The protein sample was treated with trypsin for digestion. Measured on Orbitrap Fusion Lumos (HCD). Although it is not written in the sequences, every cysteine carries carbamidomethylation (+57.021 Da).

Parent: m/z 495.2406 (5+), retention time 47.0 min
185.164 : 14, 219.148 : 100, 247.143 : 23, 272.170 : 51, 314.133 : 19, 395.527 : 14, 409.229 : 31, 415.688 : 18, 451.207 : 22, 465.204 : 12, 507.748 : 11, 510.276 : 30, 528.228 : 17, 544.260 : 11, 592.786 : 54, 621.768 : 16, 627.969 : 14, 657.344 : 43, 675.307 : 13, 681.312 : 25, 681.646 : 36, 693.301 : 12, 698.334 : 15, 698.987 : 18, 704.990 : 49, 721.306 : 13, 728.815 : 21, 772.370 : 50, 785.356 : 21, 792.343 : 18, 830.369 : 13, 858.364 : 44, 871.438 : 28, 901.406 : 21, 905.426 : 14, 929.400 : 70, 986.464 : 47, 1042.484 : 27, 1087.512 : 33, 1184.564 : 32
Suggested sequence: FVIACGSRPYHPTDVDFTHPR (confidence 99%)
Molecular formula: C111H162N32O31S | Theoretical neutral mass: 2471.1804 Da | Error: -5.6 ppm | Backbone bonds with an ion: 13 of 20 | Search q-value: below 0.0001 | Precursor neutral mass: 2471.167 Da
Interpreted peaks: a2 (219.148), b2 (247.143), y2 (272.170), PTD internal (314.133), y10+++ (395.527), y3 (409.229), y4 (510.276), PTDVD internal (528.228), y9++ (544.260), y10++ (592.786), y16+++ (627.969), y5 (657.344), y17+++ (681.312), y17+++ iso1 (681.646), y18+++ (704.990), y6 (772.370), y7 (871.438), y8 (986.464), y9 (1087.512), y10 (1184.564)